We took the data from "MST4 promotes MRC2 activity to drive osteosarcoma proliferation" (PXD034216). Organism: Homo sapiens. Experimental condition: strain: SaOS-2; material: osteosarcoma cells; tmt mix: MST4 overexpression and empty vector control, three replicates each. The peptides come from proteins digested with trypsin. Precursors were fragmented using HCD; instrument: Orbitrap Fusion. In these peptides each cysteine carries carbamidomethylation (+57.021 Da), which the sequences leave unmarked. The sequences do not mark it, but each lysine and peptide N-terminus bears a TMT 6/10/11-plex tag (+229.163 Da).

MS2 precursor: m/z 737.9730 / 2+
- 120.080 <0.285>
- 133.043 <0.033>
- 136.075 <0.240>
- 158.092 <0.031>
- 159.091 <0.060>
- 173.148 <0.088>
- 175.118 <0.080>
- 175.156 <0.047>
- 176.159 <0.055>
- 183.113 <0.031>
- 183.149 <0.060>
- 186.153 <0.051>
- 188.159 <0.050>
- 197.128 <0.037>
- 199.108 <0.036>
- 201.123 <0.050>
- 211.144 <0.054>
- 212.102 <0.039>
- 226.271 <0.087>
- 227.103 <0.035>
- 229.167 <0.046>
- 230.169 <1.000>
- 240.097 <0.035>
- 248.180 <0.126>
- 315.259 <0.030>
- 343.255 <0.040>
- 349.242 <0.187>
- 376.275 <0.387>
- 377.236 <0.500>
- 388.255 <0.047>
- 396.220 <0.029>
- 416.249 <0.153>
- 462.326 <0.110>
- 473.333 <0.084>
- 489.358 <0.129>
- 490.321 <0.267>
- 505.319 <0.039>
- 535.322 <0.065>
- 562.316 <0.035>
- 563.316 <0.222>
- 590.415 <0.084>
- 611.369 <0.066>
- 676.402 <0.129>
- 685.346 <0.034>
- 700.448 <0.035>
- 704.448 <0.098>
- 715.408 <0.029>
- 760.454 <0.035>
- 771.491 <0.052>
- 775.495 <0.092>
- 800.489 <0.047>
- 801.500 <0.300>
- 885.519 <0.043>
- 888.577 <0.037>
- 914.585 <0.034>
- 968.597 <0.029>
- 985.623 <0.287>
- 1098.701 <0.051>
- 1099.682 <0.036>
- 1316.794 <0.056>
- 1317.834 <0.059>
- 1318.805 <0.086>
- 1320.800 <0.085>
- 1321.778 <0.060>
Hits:
1) FLPLANTLK 99%
Theoretical neutral mass: 1473.9325 Da; Precursor error: -0.7 ppm; Share of listed intensity explained: 54%; Backbone bonds with an ion: 8 of 8; Species: Homo sapiens; Measured neutral mass: 1473.931 Da; Cleavage: one end was not made by the enzyme
Peaks accounted for: tag ion = 230.17, b1 = 377.24, y1 = 376.28, y7 = 985.62, F immonium = 120.08, b2 = 490.32, a1 = 349.24, y2 = 489.36, a2 = 462.33, y4 = 704.45, y5 = 775.50, y3 = 590.42, b5 = 771.49, y8 = 1098.70, y5 2+ = 388.26, y6 = 888.58, b8 = 1099.68, b4 = 700.45, y7-NH3 = 968.60